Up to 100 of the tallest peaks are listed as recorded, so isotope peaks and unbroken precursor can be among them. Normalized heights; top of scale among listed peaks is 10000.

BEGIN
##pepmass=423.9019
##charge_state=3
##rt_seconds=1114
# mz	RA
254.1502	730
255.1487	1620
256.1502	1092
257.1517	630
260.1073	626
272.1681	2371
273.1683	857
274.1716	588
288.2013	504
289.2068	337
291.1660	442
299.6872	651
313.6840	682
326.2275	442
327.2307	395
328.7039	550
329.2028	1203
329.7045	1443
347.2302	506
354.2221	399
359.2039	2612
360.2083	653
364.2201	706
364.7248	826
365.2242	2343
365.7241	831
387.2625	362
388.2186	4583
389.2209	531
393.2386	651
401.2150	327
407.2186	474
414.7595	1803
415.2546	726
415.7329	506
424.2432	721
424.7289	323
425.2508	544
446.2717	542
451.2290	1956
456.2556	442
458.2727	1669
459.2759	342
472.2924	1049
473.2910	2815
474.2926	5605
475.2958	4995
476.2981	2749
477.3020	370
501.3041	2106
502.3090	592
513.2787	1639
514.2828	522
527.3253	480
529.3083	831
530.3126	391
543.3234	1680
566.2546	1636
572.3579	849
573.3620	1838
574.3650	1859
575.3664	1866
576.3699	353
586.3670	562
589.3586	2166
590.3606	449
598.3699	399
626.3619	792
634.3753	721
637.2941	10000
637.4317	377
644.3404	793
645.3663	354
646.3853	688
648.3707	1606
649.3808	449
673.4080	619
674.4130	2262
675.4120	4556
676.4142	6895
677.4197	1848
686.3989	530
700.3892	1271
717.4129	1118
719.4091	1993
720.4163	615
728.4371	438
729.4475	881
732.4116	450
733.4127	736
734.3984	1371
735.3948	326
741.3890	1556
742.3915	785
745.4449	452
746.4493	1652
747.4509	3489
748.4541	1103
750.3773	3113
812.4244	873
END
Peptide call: ARLDGLDAVSPR
Estimated probability: 0.90
Modified residues: none
Elemental formula: C53H92N18O18
Precursor mass error: +0.1 ppm
Matched intensity: 14%
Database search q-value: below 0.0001
Precursor neutral mass: 1268.684 Da
Stretches of unproven order: A1-D4, P11-R12
Ion assignments: y2 (272.1681), y3 (359.2039), y4 (458.2727), y5 (529.3083), y6 (644.3404), b4 (456.2556), b5 (513.2787), b6 (626.3619), b6^2 (313.6840), b7 (741.3890), b8 (812.4244), a6 (598.3699), y2+i (273.1683), y3+i (360.2083), y4+i (459.2759), b5+i (514.2828), y5+i (530.3126), b7+i (742.3915)

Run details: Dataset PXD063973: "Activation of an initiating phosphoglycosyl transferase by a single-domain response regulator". This sample is of Myxococcus xanthus DK 1622 origin. Conditions of this sample: strain: DK1622 background; material: cells. The digest was prepared with trypsin. Acquired on Orbitrap Exploris 480 with HCD.